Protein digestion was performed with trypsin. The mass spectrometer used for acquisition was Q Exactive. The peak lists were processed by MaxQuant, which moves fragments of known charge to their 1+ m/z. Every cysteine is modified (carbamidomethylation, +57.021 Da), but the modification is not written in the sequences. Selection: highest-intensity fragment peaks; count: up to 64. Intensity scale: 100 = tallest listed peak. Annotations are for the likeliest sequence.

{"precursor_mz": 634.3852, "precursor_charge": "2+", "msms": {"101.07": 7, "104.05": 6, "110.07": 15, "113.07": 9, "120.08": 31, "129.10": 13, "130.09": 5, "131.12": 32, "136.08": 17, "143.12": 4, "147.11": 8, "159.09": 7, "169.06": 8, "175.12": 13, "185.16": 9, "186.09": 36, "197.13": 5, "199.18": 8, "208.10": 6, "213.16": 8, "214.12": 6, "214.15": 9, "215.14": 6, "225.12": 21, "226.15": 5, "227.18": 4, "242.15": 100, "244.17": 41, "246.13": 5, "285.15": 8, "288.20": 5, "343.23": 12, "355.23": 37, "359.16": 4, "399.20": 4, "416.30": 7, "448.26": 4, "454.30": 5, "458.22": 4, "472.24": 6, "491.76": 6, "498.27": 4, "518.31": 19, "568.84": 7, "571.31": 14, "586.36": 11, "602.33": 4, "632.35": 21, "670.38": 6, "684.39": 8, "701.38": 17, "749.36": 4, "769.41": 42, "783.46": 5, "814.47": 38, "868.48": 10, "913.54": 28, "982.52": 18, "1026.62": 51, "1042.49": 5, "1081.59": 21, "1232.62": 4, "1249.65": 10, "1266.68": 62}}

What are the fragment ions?
101.07 immonium Q | 129.10 y1-H2O | 130.09 y1-NH3 | 147.11 y1 | 185.16 internal LV-CO | 197.13 internal VP | 213.16 internal LV | 214.15 a2 | 225.12 b2-NH3 | 226.15 y2-H2O | 242.15 b2 | 244.17 y2 | 343.23 y3 | 355.23 b3 | 359.16 internal DSGV | 454.30 b4 | 568.84 y11-H2O++ | 586.36 y6 | 701.38 y7 | 814.47 y8 | 913.54 y9 | 1026.62 y10

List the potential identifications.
{"IQLVLDSGVVPK": "99%"}

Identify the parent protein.
Importin subunit alpha (NEMVEDRAFT_v1g195115, A7T055), residues 276 to 287.

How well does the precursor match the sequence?
By calculation the m/z is 634.3846, which means an error of +0.9 ppm.

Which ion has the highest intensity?
The peak at m/z 242.15 belongs to b2, i.e. the first 2 residues (IQ), charge 1+.

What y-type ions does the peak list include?
y1, y2, y3, y6, y7, y8, y9 and y10.